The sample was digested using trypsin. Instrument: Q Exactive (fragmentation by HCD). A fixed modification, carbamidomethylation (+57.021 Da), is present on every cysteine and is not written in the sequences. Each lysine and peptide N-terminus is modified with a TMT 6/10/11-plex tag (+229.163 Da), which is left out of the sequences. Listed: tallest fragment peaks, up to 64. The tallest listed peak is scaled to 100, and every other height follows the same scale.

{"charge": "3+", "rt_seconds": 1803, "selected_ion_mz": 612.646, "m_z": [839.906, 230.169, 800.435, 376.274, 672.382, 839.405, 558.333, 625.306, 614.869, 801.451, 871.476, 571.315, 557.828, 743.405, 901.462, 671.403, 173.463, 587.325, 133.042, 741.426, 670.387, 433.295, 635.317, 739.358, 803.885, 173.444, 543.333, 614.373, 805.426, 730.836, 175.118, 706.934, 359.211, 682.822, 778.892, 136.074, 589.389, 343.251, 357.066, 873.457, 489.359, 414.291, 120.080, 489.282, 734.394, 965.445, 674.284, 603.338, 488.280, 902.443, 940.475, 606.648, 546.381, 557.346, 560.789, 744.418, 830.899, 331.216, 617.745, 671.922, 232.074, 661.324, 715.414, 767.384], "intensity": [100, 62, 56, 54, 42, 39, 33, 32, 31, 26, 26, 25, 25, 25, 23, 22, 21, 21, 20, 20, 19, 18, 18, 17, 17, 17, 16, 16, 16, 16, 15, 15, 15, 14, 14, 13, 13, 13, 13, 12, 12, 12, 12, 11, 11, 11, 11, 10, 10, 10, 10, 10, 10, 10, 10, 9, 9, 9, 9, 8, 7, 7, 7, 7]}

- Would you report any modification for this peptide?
  Affirmative: oxidation on M11.

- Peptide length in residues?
  Peptide length = 15 residues.

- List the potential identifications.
  1. IAEEAGACAVM[Oxidation]ALER (prob. 99%)

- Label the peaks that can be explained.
  tag ion 230.169
b6 800.435
b4 672.382
b7 871.476
y5-CH4SO 571.315
b5 743.405
Imm-C(cam) 133.042
y7-CH4SO 741.426
y6-CH4SO 670.387
y5 635.317
b3 543.333
y7 805.426
y1 175.118
b1 343.251
b2 414.291
y6 734.394
y8 965.445
y4 488.280
parent-H2O 3+ 606.648
a5 715.414

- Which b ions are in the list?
  b1, b2, b3, b4, b5, b6 and b7.

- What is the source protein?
  Pyridoxal 5'-phosphate synthase subunit PDX1.1 (PDX11, O80448), residues 50 to 64 (not unique: other genes encoding it, 5).

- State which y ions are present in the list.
  y1, y4, y5, y6, y7 and y8.

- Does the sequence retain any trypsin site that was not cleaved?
  Zero.